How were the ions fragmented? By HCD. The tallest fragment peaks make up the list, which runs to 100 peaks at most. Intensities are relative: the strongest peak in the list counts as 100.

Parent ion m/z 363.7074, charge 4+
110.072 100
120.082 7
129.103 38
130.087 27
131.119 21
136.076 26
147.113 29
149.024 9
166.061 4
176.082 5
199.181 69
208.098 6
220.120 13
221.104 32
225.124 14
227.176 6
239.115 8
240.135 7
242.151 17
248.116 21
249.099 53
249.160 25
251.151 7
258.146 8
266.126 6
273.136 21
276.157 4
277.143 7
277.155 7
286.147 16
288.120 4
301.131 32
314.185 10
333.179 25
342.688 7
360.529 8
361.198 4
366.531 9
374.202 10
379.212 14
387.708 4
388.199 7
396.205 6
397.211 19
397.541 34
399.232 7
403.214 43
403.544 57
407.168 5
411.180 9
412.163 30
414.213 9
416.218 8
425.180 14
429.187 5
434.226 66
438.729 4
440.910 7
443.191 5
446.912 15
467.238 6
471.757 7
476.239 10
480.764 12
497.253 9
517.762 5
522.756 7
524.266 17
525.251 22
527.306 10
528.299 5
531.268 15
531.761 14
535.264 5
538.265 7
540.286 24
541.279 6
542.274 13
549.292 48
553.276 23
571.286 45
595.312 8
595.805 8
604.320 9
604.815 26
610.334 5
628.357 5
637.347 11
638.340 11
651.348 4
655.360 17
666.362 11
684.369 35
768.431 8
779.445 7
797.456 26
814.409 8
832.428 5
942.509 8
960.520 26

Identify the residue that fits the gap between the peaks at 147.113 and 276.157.
The distance between the peaks is 129.044, which fits the residue mass of glutamate (E), 129.043.

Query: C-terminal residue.
The residue is lysine (K).

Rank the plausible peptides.
- LIQHYIIHTGEK, 99%

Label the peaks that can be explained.
imm(H) 110.072, y1-H2O 129.103, y1-NH3 130.087, imm(Y) 136.076, y1 147.113, a2 199.181, int. HT-H2O 221.104, b2 227.176, int. HT 239.115, int. IQ 242.151, int. YI-CO 249.160, int. IH 251.151, y2-H2O 258.146, int. QH 266.126, int. HY-CO 273.136, y2 276.157, y5-H2O++ 277.143, int. YI 277.155, y5++ 286.147, int. TGE 288.120, int. HY 301.131, y3 333.179, y6++ 342.688, y9+++ 366.531, int. IQH 379.212, y7++ 399.232, int. HYI 414.213, y4-H2O 416.218, int. HTGE 425.180, int. QHY 429.187, y4 434.226, y11+++ 446.912, y8-H2O++ 471.757, y8++ 480.764, y9-H2O++ 540.286, int. IQHY 542.274, y9++ 549.292, y5-H2O 553.276, y5 571.286, y10-H2O++ 604.320, y10-NH3++ 604.815, b5-H2O 637.347, b5 655.360, y6-H2O 666.362, y6 684.369, y7-H2O 779.445, y7 797.456, y8-H2O 942.509, y8 960.520

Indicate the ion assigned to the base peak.
m/z 110.072 is assigned as imm(H), that is, the immonium ion of histidine.

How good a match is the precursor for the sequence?
The error is +5.0 ppm relative to the theoretical m/z of 363.7056.